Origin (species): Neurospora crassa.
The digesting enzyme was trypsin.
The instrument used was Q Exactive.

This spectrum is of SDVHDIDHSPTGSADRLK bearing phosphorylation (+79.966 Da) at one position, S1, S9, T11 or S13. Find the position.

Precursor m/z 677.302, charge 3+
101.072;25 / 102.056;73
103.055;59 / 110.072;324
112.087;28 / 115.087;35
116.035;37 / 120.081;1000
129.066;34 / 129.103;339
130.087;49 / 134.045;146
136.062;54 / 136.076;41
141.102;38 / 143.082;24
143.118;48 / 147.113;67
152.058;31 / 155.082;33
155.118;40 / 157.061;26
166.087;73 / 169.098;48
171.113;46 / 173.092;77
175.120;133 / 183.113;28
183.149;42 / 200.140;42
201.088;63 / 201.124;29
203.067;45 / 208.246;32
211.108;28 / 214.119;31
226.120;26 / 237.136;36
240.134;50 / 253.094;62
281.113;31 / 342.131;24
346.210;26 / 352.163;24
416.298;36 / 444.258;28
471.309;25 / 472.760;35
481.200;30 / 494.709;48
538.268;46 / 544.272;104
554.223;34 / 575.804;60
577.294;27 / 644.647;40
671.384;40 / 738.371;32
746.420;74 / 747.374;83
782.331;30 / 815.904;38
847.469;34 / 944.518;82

The residue carrying it is S9: SDVHDIDHS(ph)PTGSADRLK. ion(s): y9 2+ at 472.760, y8 at 847.469 and y9 at 944.518 | fits: S9 | does not fit: T11. Ion(s) y9 2+ at 472.760, y7 at 746.420 and y9 at 944.518: match for S9, no match for S13. Supporting ion data: b2 at 203.067, b5 at 554.223 and b7 at 782.331. Fit: S9, not S1.

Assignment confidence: almost certain, 99%
Labelled peaks: y1 = 147.113, y3 = 416.298, y7 = 746.420, y8 = 847.469, y9 = 944.518, y9 2+ = 472.760, b2 = 203.067, b5 = 554.223, b7 = 782.331, y1-H2O = 129.103, y1-NH3 = 130.087, y3-NH3 2+ = 200.140, y6-H2O = 671.384, y11-H3PO4 2+ = 575.804, y14-H3PO4 2+ = 747.374, y15-H3PO4 2+ = 815.904, b9-H3PO4 2+ = 494.709, precursor-H3PO4 3+ = 644.647, DVH internal = 352.163, immonium H = 110.072, immonium R-NH3 = 112.087